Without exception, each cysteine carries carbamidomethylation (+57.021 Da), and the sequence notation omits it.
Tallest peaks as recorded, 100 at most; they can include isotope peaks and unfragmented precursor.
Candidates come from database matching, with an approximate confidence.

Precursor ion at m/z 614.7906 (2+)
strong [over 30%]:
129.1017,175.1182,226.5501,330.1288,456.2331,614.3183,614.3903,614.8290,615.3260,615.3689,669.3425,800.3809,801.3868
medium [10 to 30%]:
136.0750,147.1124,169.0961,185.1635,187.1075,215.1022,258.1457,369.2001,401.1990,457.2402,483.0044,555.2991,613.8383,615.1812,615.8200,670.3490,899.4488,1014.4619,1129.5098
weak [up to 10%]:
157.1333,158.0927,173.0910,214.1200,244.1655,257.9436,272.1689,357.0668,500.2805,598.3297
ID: VDDVMNVSGHR (confident)
Modifications: none; Calculated mass: 1227.5666 Da; Error: +0.0 ppm; Matched intensity: 40%; Backbone bonds with an ion: 9 of 10; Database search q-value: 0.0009; Neutral mass: 1227.567 Da; Order taken from the database: G9-H10
Fragment annotation:
m/z 175.1182: y1
m/z 369.2001: y3
m/z 456.2331: y4
m/z 555.2991: y5
m/z 669.3425: y6
m/z 800.3809: y7
m/z 899.4488: y8
m/z 1129.5098: y10
m/z 215.1022: b2
m/z 330.1288: b3
m/z 158.0927: y1-NH3
m/z 187.1075: a2
m/z 214.1200: NV internal
m/z 457.2402: y4 M+1
m/z 670.3490: y6 M+1
m/z 801.3868: y7 M+1

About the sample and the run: Conditions of this sample: material: tomb wall material. Cleaved with trypsin. Precursors were fragmented using HCD; instrument: Orbitrap Exploris 480.